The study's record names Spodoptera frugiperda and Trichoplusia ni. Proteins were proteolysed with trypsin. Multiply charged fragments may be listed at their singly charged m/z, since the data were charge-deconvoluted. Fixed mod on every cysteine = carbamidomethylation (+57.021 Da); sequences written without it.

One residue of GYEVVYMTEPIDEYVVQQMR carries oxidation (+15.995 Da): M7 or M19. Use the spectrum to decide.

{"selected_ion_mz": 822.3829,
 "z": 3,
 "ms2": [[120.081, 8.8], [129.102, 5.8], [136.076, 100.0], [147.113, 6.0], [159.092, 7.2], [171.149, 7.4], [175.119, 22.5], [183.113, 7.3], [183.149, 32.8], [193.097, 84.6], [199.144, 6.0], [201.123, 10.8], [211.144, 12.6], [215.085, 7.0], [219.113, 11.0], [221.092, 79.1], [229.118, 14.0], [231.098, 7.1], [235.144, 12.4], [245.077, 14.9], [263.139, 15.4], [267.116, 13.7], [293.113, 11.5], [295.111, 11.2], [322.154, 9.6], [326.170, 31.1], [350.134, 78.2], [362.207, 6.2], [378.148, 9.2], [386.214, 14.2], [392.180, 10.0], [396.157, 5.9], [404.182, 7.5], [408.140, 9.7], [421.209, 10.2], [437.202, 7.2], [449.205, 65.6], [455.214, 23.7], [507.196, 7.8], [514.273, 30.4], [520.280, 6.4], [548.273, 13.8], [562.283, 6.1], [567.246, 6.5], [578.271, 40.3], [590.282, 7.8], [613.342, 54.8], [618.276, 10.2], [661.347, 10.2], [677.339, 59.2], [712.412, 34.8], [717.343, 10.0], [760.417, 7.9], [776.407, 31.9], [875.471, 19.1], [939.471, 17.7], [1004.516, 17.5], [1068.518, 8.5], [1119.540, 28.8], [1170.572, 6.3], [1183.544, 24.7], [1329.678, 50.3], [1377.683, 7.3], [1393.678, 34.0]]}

With the modification at M19, the peptide reads GYEVVYMTEPIDEYVVQQM[Oxidation]R. Fits M19, not M7: y4 at 578.271, y5 at 677.339 and y11 at 1393.678.

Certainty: 99%
Assigned peaks:
- imm(Y), 136.076
- VV-CO internal, 171.149
- y1, 175.119
- PI-CO internal, 183.149
- a2, 193.097
- VV internal, 199.144
- EV-CO internal, 201.123
- PI internal, 211.144
- b2, 221.092
- EV internal, 229.118
- TE internal, 231.098
- VY-CO internal, 235.144
- DE internal, 245.077
- VY internal, 263.139
- YM-CO internal, 267.116
- YE internal, 293.113
- YM internal, 295.111
- y2, 322.154
- PID internal, 326.170
- b3, 350.134
- VVY internal, 362.207
- YMT-H2O internal, 378.148
- y3-CH4SO, 386.214
- YEV internal, 392.180
- YMT internal, 396.157
- DEY internal, 408.140
- a4, 421.209
- b4, 449.205
- EPID internal, 455.214
- y4-CH4SO, 514.273
- a5, 520.280
- b5, 548.273
- y4, 578.271
- y5-CH4SO, 613.342
- PIDEY internal, 618.276
- y5, 677.339
- y6-CH4SO, 712.412
- PIDEYV internal, 717.343
- y6, 776.407
- y7-CH4SO, 875.471
- y7, 939.471
- y8-CH4SO, 1004.516
- y8, 1068.518
- y9-CH4SO, 1119.540
- y9, 1183.544
- y11-CH4SO, 1329.678
- y11, 1393.678